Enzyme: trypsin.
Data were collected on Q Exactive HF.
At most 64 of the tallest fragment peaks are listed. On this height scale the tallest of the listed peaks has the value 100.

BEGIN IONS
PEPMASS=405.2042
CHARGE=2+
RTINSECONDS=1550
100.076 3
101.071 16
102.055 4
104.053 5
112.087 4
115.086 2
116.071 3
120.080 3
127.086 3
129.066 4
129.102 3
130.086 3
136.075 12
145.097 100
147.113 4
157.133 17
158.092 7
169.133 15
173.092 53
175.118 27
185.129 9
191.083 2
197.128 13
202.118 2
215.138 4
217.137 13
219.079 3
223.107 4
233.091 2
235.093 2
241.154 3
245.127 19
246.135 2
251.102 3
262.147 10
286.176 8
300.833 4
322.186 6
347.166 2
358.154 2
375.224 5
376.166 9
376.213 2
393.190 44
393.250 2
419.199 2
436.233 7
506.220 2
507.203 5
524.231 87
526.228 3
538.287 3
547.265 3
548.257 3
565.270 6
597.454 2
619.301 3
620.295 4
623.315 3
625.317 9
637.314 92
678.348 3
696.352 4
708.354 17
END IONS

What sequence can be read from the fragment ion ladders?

Taking the precursor at m/z 405.2042 with its charge of 2+, we get a neutral mass of 808.394 Da.

y series read C-terminus first; origin at water plus a proton (19.018):
y1 175.118: +156.100 = R
y2 262.147: +87.029 = S
y3 393.190: +131.043 = M
y4 524.231: +131.041 = M
y5 637.314: +113.083 = L/I
y6 708.354: +71.040 = A
Remaining mass between the last y ion and MH+: 101.05 = T

For the b series, read from the N-terminus and start from a proton (1.007):
b2 173.092: +172.085 = a gap, perhaps A + T
b3 286.176: +113.084 = L/I
b5 548.257: +262.081 = a gap, perhaps D + F, or D + M(+15.99), or M + M
From the final b ion to the full peptide (MH+, water subtracted): 243.13 = a gap, perhaps D + K, or R + S

Peptide: TALMMSR | calculated mass: 808.394 Da. The mass differences alone cannot distinguish L from I.

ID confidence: very strong
Annotated peaks: imm(M) 104.05; imm(R-NH3) 112.09; a(2) 145.10; y(1)-NH3 158.09; b(2) 173.09; y(1) 175.12; internal MS-CO 191.08; internal MS 219.08; y(2)-NH3 245.13; y(2) 262.15; b(3) 286.18; y(3)-NH3 376.17; y(3) 393.19; y(4)-H2O 506.22; y(4)-NH3 507.20; y(4) 524.23; b(5) 548.26; y(5)-H2O 619.30; y(5) 637.31; y(6) 708.35
Likely co-fragmented peptide: LASYLDK [z=2] - y(1) 147.11; b(2) 185.13; y(3) 375.22; y(4) 538.29; y(5) 625.32; y(6) 696.35